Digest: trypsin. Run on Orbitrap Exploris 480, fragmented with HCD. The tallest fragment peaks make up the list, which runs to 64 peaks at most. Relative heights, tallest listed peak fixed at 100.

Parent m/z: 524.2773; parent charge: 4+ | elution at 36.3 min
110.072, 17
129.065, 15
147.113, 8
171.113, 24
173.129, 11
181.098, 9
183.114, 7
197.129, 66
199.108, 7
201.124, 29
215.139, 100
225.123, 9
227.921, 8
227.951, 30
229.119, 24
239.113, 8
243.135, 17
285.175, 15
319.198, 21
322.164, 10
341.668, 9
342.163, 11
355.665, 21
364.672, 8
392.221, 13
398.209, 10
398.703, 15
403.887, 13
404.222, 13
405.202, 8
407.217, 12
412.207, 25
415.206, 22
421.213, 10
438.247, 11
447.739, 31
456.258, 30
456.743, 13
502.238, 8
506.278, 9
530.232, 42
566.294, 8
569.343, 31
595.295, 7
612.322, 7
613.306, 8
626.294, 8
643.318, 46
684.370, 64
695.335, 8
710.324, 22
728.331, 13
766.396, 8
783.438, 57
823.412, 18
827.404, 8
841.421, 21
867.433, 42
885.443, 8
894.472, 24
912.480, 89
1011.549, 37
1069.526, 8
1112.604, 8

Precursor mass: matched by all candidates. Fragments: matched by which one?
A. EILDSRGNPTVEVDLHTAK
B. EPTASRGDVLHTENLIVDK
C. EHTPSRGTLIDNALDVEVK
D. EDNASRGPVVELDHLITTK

Choose A, EILDSRGNPTVEVDLHTAK. Matched b and y fragment ions: 16 for A, 2 for B, 1 for C and 1 for D.

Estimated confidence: 0.99
Fragment matches:
- 215.139: a2
- 912.480: y8
- 684.370: y6
- 783.438: y7
- 867.433: b8-H2O
- 1011.549: y9
- 447.739: y8-H2O^2
- 569.343: y5
- 456.258: y4
- 201.124: y2-NH3
- 894.472: y8-H2O
- 171.113: internal PT-CO
- 229.119: internal LD
- 415.206: internal SRGN
- 319.198: y3
- 110.072: imm. H
- 243.135: b2
- 285.175: y5^2
- 392.221: y7^2
- 404.222: y11^3+i
- 456.743: y8^2
- 403.887: y11^3
- 438.247: y4-H2O
- 181.098: internal PT-H2O
- 225.123: b2-H2O
- 506.278: y9^2
- 147.113: y1
- 1112.604: y10
- 239.113: internal HT
- 885.443: b8
- 199.108: internal PT